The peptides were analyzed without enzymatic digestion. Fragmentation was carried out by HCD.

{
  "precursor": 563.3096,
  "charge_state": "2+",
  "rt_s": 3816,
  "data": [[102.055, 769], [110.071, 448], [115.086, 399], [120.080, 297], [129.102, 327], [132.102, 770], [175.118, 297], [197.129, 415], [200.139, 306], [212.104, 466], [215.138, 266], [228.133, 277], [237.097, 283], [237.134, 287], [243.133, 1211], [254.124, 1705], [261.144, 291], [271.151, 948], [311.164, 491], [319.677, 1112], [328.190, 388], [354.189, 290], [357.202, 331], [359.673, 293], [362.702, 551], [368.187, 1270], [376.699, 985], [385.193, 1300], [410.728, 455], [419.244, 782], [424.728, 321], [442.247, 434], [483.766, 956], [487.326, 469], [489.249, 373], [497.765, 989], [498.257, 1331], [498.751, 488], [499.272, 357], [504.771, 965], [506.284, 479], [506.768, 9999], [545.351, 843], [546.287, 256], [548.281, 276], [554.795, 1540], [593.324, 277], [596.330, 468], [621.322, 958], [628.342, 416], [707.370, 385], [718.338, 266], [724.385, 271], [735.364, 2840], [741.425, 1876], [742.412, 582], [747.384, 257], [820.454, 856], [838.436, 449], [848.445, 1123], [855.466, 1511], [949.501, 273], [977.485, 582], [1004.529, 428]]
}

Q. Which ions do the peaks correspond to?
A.
ion	m/z
immonium E	102.055
y1	132.102
internal NL-CO	200.139
internal NP	212.104
internal NL	228.133
y2-H2O	243.133
b2-NH3	254.124
y2	261.144
b2	271.151
b5-NH3++	311.164
b5++	319.677
a3	357.202
y6-NH3++	362.702
b6-NH3++	368.187
b6++	376.699
b3	385.193
b7-NH3++	424.728
b8-NH3++	489.249
b8++	497.765
y8++	506.284
precursor-NH3++	554.795
b5-NH3	621.322
b6-NH3	735.364
y6	741.425
y7-NH3	838.436
b7-NH3	848.445
y7	855.466
b8-NH3	977.485

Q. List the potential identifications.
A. NRNPRNLEL
Match confidence: confident

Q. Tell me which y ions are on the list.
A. y1, y2, y6, y7 and y8.

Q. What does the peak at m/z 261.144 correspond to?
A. The annotation at m/z 261.144 is y2, which stands for the last 2 residues (EL), charge 1+.

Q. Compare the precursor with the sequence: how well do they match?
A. Theory gives m/z 563.3098; the error is then -0.4 ppm.

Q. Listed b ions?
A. b2, b3, b5, b6 and b8.